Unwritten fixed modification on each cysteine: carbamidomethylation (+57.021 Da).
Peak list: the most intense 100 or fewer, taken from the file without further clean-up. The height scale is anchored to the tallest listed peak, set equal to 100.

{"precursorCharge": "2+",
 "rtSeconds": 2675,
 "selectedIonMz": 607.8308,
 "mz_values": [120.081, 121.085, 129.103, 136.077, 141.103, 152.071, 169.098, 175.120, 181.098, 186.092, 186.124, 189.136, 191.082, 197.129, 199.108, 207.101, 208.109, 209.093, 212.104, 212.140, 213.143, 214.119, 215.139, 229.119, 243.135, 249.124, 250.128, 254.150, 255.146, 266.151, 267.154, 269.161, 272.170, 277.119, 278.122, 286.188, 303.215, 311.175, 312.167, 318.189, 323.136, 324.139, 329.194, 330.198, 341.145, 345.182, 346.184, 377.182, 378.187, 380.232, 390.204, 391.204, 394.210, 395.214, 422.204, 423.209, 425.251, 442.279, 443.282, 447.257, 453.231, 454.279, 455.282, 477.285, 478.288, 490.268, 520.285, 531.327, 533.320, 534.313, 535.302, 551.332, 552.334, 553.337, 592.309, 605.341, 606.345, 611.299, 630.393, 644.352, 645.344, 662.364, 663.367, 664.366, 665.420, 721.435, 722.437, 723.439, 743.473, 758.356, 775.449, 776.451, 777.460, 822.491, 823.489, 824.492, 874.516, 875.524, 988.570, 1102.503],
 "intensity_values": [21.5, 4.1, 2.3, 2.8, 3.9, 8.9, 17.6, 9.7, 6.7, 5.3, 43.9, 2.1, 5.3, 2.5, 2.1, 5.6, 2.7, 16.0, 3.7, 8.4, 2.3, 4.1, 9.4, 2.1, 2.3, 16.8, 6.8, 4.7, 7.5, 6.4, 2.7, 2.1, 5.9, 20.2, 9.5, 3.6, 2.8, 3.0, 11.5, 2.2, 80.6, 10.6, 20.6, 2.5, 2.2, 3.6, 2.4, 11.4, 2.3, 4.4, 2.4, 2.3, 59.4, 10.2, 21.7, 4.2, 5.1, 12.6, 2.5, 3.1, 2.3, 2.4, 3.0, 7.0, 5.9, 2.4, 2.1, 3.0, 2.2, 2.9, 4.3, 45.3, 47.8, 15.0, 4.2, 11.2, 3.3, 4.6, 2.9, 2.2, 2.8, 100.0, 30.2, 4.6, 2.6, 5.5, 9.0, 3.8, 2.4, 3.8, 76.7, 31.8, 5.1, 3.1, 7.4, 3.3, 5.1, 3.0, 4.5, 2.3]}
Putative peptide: EPNVLGYLGPR, probability 99%
Intensity explained: 53%; Backbone bonds with an ion: 8 of 10; Protein: Tubby-related protein 2 (TULP2, O00295); Position in protein: 393-403; Observed mass: 1213.647 Da
Labelled peaks: y1 = 175.120; y2 = 272.170; y3 = 329.194; y4 = 442.279; y5 = 605.341; y6 = 662.364; y7 = 775.449; y8 = 874.516; b3 = 341.145; y2-NH3 = 255.146; y3-NH3 = 312.167; y4-NH3 = 425.251; y6-NH3 = 645.344; b2-H2O = 209.093; b3-H2O = 323.136; b4-H2O = 422.204; b6-H2O = 592.309; a2 = 199.108; internal-NV-CO = 186.124; internal-PN = 212.104; internal-NV = 214.119; internal-PNV = 311.175; Imm-Y = 136.077; b3-H2O M+1 = 324.139; y3 M+1 = 330.198; b4-H2O M+1 = 423.209; y4 M+1 = 443.282; y5 M+1 = 606.345; y6 M+1 = 663.367; y6 M+2 = 664.366; y7 M+1 = 776.451; y7 M+2 = 777.460; y8 M+1 = 875.524

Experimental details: Organism(s): Homo sapiens. The fragments were produced by HCD.